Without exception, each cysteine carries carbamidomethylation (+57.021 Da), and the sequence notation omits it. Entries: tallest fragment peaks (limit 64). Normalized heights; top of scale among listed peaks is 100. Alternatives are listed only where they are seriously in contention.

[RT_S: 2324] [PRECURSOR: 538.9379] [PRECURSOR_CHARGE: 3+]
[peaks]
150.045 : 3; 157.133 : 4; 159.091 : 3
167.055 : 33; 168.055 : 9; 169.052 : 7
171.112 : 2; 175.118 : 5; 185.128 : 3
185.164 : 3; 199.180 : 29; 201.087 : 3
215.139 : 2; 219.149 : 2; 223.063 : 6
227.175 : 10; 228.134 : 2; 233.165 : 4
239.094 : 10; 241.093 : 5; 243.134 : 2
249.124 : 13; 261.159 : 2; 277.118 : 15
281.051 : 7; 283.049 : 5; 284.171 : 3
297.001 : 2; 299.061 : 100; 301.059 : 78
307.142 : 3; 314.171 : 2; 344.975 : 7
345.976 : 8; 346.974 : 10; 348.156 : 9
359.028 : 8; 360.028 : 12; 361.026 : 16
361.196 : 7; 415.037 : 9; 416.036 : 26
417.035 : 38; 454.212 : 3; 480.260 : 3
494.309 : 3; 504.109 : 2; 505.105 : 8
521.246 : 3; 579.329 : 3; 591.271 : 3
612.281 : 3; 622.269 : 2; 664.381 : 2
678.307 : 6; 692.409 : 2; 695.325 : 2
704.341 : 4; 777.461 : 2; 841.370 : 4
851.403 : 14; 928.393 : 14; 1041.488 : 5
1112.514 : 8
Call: LLFEALSYSHFCK (90%)
Molecular formula: C76H111N17O20S | Theoretical neutral mass: 1613.7912 Da | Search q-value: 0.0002 | Observed mass: 1613.792 Da | Order not fixed by the main ion series: F3-E4, C12-K13
Peak labels: a2 (199.180) | y7 (928.393) | b2 (227.175) | y9 (1112.514) | y5 (678.307) | y8 (1041.488) | y6 (841.370) | y2 (307.142) | y4 (591.271) | y10-18^2+ (612.281) | y8^2+ (521.246) | y3 (454.212)

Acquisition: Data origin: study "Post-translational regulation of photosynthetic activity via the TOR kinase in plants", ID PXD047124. Species of origin: Nicotiana benthamiana. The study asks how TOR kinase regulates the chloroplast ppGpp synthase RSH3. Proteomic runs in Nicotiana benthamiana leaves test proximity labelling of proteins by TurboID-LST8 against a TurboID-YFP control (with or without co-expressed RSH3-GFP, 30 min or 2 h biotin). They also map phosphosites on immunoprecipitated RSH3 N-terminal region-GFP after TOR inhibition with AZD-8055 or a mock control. The sample: material: leaf; treatment: biotin labelling; time: 2 h; extract: streptavidin enrichment of biotinylated proteins. enzyme=trypsin. Spectra from Q Exactive, fragmentation method HCD.